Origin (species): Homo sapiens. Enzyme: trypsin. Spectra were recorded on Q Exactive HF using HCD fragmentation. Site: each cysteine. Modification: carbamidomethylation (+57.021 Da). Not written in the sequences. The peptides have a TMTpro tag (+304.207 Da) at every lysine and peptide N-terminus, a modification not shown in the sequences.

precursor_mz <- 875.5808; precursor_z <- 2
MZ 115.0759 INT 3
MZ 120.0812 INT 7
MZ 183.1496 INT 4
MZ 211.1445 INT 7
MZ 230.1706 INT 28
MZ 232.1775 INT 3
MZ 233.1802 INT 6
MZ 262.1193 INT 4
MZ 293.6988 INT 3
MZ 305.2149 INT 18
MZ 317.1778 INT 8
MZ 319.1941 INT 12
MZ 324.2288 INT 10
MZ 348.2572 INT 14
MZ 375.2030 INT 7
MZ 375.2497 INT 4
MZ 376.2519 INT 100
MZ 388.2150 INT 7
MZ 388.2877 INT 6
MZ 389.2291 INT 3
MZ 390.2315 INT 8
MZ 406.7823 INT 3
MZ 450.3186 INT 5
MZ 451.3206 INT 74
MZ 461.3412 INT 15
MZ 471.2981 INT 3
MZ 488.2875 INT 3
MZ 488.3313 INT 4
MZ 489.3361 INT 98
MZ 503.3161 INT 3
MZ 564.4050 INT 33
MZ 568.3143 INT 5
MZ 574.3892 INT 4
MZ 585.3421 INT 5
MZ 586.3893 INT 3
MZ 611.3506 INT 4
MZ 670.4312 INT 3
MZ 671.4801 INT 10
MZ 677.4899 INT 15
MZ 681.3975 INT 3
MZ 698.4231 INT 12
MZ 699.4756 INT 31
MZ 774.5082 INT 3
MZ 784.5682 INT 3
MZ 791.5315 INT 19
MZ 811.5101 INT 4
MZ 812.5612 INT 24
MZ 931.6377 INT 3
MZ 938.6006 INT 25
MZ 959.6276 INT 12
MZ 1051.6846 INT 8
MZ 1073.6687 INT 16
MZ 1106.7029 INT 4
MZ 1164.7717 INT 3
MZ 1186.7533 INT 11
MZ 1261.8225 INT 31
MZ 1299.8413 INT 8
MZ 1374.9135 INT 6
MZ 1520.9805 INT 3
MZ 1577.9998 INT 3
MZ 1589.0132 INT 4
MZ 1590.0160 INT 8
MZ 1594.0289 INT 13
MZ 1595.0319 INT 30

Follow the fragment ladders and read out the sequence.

Precursor m/z = 875.5808, charge = 2+, neutral mass = 1749.147 Da.

With water plus a proton (19.018) as the starting point, the y ladder from the C-terminus reads:
y1 451.3206: +432.3028 = K(+304.21)
y2 564.4050: +113.0844 = L/I
y3 677.4899: +113.0849 = L/I
y4 791.5315: +114.0416 = N
y5 938.6006: +147.0691 = F
y6 1051.6846: +113.0840 = L/I
y7 1164.7717: +113.0871 = L/I
y8 1261.8225: +97.0508 = P
y9 1374.9135: +113.0910 = L/I
From: last y ion; to: whole peptide (MH+); difference: 375.24 = A with the terminal +304.21

With a proton (1.007) as the starting point, the b ladder from the N-terminus reads:
b1 376.2519: +375.2446 = A with the terminal +304.21
b2 489.3361: +113.0842 = L/I
b3 586.3893: +97.0532 = P
b4 699.4756: +113.0863 = L/I
b5 812.5612: +113.0856 = L/I
b6 959.6276: +147.0664 = F
b7 1073.6687: +114.0411 = N
b8 1186.7533: +113.0846 = L/I
b9 1299.8413: +113.0880 = L/I
Remaining mass between the last b ion and MH+ - H2O: 432.30 = K(+304.21)

So the match is ALPLLFNLIK, and its mass works out to 1749.141 Da. Note that the steps do not separate L from I.

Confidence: confident
Peaks accounted for:
y1 +K: 451.3206
y2 +I: 564.4050
y3 +L: 677.4899
y4 +N: 791.5315
y5 +F: 938.6006
y6 +L: 1051.6846
y7 +L: 1164.7717
y8 +P: 1261.8225
y9 +L: 1374.9135
b1 +A: 376.2519
b2 +L: 489.3361
b3 +P: 586.3893
b4 +L: 699.4756
b5 +L: 812.5612
b6 +F: 959.6276
b7 +N: 1073.6687
b8 +L: 1186.7533
b9 +I: 1299.8413
y4-NH3: 774.5082
a1: 348.2572
a2: 461.3412
a4: 671.4801
a5: 784.5682
a6: 931.6377
int LP-CO: 183.1496
int LP: 211.1445
int FN: 262.1193
int LPL: 324.2288
int LFN: 375.2030
int PLLF: 471.2981
int LLFN: 488.2875
int PLLFN: 585.3421
int PLLFNL: 698.4231
imm. F: 120.0812
cleaved tag: 305.2149